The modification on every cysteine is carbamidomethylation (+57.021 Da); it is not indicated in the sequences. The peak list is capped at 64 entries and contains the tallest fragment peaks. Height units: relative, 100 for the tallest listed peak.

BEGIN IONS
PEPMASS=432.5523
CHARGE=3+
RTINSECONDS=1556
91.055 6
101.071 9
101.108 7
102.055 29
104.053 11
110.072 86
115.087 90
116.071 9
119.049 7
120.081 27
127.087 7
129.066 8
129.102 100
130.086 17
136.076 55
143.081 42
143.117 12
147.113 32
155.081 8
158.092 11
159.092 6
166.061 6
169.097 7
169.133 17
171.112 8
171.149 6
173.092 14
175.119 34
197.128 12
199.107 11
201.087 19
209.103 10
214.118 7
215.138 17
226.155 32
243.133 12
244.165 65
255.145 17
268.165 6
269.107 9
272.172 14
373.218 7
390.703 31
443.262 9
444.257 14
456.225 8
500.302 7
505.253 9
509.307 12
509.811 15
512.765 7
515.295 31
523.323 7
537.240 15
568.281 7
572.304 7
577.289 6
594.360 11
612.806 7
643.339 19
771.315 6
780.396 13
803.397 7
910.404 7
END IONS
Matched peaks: 101.108 -> imm(K), 102.055 -> imm(E), 104.053 -> imm(M), 110.072 -> imm(H), 115.087 -> a2, 129.102 -> y1-H2O, 130.086 -> y1-NH3, 143.081 -> b2, 147.113 -> y1, 226.155 -> y2-H2O, 244.165 -> y2, 390.703 -> y8++, 443.262 -> y5, 456.225 -> y9++, 512.765 -> y10++, 568.281 -> y11-H2O++, 572.304 -> y6, 577.289 -> y11++, 612.806 -> y12++, 643.339 -> y7, 780.396 -> y8
What it could be:
1) AAELMHAEAGAPK	confident, 99%
Chemical formula: C55H90N16O18S; Mass error: +0.8 ppm; Bonds covered: 10 of 12; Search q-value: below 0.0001; Order not fixed by the main ion series: A9-A11

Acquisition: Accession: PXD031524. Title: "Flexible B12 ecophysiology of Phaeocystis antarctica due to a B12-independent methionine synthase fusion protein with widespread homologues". Sample from Phaeocystis antarctica. Cleaved with trypsin. MS instrument: Q Exactive.